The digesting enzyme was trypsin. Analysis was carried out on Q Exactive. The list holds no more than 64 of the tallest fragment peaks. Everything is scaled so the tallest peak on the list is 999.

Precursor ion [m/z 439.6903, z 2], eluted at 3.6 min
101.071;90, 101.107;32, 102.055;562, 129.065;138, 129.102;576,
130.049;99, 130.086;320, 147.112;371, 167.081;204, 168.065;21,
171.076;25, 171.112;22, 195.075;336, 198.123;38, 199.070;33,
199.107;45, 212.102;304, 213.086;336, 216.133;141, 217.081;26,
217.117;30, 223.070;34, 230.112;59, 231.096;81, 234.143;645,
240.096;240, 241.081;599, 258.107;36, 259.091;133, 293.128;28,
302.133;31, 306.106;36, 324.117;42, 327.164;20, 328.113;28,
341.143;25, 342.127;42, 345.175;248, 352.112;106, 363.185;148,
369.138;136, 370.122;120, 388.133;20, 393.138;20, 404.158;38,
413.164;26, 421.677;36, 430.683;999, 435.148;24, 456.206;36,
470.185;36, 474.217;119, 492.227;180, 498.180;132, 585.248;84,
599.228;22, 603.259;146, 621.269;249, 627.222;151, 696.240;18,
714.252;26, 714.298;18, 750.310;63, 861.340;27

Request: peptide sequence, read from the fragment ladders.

For the precursor at m/z 439.6903 in charge state 2+, the neutral mass is 877.366 Da.

y ladder (C-terminus first), start = water + proton (19.018):
y1 147.112: +128.094 = K
y2 234.143: +87.031 = S
y3 363.185: +129.042 = E
y4 492.227: +129.042 = E
y5 621.269: +129.042 = E
y6 750.310: +129.041 = E
How far from the last y ion to MH+? 128.06 = Q

The peptide comes out as QEEEESK, calculated mass 877.367 Da.

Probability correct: 99%
Marked peaks:
* 101.071 = a_1
* 101.107 = imm K
* 102.055 = imm E
* 129.102 = y_1-H2O
* 130.086 = y_1-NH3
* 147.112 = y_1
* 199.070 = int. ES-H2O
* 216.133 = y_2-H2O
* 217.081 = int. ES
* 217.117 = y_2-NH3
* 230.112 = a_2
* 231.096 = int. EE-CO
* 234.143 = y_2
* 240.096 = b_2-H2O
* 241.081 = b_2-NH3
* 258.107 = b_2
* 259.091 = int. EE
* 302.133 = y_5-H2O^2
* 345.175 = y_3-H2O
* 363.185 = y_3
* 369.138 = b_3-H2O
* 370.122 = b_3-NH3
* 388.133 = int. EEE
* 430.683 = precursor-H2O^2
* 474.217 = y_4-H2O
* 492.227 = y_4
* 498.180 = b_4-H2O
* 603.259 = y_5-H2O
* 621.269 = y_5
* 627.222 = b_5-H2O
* 714.252 = b_6-H2O
* 750.310 = y_6